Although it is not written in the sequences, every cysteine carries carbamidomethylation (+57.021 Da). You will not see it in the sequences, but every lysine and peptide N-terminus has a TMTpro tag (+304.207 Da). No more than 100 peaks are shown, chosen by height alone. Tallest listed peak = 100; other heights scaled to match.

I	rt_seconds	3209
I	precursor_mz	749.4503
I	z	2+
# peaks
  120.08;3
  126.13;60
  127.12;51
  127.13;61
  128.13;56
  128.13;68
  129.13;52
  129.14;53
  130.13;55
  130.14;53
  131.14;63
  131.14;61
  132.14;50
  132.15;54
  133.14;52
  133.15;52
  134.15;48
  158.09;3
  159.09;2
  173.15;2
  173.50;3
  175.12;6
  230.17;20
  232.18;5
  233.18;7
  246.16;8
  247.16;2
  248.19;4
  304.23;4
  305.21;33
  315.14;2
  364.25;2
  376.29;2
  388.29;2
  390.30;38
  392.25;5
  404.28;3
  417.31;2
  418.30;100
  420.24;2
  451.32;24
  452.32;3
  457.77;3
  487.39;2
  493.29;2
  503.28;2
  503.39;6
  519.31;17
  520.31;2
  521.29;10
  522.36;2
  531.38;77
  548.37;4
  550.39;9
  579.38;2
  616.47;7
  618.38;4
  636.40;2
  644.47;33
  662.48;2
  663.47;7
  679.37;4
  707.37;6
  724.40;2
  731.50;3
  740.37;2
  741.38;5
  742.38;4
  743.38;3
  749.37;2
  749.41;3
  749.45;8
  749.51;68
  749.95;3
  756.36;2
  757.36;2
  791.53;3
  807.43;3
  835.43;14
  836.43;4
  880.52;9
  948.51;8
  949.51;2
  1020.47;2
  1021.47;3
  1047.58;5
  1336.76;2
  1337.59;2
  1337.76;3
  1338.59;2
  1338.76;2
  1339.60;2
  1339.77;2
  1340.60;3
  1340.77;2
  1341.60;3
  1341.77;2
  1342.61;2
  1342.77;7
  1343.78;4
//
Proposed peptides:
1) SEWQLVK - 0.99
Theoretical neutral mass: 1496.8848 Da; Bonds covered: 6 of 6; Observed mass: 1496.886 Da; Residues whose order the peaks leave open: none
Annotation: 126.13 [reporter] | 127.12 [reporter] | 127.13 [reporter] | 128.13 [reporter] | 128.13 [reporter] | 129.13 [reporter] | 129.14 [reporter] | 130.13 [reporter] | 130.14 [reporter] | 131.14 [reporter] | 131.14 [reporter] | 132.14 [reporter] | 132.15 [reporter] | 133.14 [reporter] | 133.15 [reporter] | 134.15 [reporter] | 159.09 [imm(W)] | 305.21 [intact tag] | 364.25 [a1] | 392.25 [b1] | 451.32 [y1] | 452.32 [y1 iso1] | 493.29 [a2] | 503.28 [b2-H2O] | 521.29 [b2] | 550.39 [y2] | 663.47 [y3] | 679.37 [a3] | 707.37 [b3] | 749.45 [precursor 2+] | 749.95 [precursor 2+ iso1] | 791.53 [y4] | 807.43 [a4] | 835.43 [b4] | 836.43 [b4 iso1] | 948.51 [b5] | 949.51 [b5 iso1] | 1047.58 [b6]

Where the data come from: Species: Rattus norvegicus. Sample conditions: material: whole brain. For digestion, trypsin was used. For these measurements the instrument was Orbitrap Fusion and fragmentation was done by HCD.